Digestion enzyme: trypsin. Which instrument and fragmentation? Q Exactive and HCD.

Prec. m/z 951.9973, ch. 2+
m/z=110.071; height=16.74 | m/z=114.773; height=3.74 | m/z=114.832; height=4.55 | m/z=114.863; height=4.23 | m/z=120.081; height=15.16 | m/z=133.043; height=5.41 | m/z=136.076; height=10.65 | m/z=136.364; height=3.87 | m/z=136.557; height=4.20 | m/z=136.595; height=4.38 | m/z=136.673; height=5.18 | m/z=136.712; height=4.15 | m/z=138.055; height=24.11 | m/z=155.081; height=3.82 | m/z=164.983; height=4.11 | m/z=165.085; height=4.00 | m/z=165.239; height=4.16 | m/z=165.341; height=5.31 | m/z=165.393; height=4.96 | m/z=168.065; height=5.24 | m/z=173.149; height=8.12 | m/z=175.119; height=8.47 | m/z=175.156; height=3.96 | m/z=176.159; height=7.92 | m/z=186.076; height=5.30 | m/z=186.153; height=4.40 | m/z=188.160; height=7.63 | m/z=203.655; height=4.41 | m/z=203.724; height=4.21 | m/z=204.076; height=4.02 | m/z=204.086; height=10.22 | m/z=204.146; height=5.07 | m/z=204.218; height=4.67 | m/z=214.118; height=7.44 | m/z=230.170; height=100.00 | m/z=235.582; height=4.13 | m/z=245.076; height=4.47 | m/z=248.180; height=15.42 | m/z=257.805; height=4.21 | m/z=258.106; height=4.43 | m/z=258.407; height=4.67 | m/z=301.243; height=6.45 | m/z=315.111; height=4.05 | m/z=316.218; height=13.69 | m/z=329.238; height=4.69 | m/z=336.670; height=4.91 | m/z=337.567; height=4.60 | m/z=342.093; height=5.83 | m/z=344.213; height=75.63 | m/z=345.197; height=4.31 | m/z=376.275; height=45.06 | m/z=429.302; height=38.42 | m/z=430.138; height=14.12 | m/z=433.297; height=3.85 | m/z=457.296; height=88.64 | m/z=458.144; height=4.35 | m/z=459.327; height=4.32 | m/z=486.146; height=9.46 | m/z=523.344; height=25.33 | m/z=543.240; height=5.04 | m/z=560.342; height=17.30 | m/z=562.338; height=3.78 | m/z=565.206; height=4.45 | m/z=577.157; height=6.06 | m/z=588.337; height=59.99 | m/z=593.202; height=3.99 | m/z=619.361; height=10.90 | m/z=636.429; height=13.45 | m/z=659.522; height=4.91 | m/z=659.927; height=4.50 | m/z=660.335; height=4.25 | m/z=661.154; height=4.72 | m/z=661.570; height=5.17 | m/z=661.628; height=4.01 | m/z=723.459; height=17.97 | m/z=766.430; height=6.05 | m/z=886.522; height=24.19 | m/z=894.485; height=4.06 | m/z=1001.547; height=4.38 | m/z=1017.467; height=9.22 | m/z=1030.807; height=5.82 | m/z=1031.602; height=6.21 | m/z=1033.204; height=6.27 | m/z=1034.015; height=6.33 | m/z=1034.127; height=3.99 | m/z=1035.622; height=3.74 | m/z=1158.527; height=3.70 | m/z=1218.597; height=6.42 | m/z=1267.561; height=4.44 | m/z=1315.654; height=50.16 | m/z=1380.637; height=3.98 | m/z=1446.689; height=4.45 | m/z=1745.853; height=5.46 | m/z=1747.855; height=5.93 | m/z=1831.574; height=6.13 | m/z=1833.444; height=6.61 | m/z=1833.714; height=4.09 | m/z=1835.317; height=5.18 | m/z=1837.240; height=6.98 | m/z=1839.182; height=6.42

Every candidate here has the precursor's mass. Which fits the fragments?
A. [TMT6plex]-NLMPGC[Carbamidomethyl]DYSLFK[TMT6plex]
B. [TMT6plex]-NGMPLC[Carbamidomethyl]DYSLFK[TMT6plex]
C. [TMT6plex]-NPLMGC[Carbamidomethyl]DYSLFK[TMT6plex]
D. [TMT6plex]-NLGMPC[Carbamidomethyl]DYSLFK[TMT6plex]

Choice A ([TMT6plex]-NLMPGC[Carbamidomethyl]DYSLFK[TMT6plex]). How many b and y ions does each candidate match? 15 for A, 10 for B, 11 for C and 12 for D.

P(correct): 0.99
Ions assigned: 376.28: y1+, 523.34: y2+, 636.43: y3+, 723.46: y4+, 886.52: y5+, 1001.55: y6+, 1218.60: y8+, 1315.65: y9+, 1446.69: y10+, 344.21: b1+, 457.30: b2+, 588.34: b3+, 1017.47: b7+, 1267.56: b9+, 1380.64: b10+, 316.22: a1+, 429.30: a2+, 560.34: a3+, 155.08: PG internal, 315.11: PGC[Carbamidomethyl] internal, 430.14: PGC[Carbamidomethyl]D internal, 593.20: PGC[Carbamidomethyl]DY internal, 120.08: immonium F, 133.04: immonium C(cam), 136.08: immonium Y, 230.17: intact tag